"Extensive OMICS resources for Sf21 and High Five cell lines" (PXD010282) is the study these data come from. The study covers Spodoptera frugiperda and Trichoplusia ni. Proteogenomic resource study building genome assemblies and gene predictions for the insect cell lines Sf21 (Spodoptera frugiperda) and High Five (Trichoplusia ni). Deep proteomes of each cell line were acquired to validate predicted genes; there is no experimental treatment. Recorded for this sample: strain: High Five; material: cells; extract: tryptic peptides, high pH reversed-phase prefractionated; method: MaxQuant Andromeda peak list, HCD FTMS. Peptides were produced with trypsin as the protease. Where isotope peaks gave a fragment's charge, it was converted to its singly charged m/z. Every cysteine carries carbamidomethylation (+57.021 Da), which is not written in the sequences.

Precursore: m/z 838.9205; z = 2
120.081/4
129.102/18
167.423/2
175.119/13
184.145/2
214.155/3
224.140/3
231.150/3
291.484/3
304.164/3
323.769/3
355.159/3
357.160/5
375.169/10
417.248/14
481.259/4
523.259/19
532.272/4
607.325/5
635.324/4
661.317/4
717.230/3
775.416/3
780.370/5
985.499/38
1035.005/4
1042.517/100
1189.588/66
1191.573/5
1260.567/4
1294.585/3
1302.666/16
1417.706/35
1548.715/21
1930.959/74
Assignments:
175.119  y1 +R
304.164  y2 +E
417.248  y3 +I
532.272  y4 +D
661.317  y5 +E
985.499  y8 +PQV
1042.517  y9 +G
1189.588  y10 +F
1302.666  y11 +L
1417.706  y12 +D
1548.715  y13 +M
375.169  b3 +KMD
635.324  b5 +LF
357.160  b3-H2O
607.325  a5
120.081  imm(F)
Proposed sequence: KMDLFGPQVEDIER, 99%
Mods: none
Formula: C73H117N19O24S
Precursor error: +1.5 ppm
Explained intensity: 68%
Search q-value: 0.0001
Source protein: Structural maintenance of chromosomes protein (LOC113502179, A0A7E5WFC3)
Location: 757-770
Neutral mass: 1675.826 Da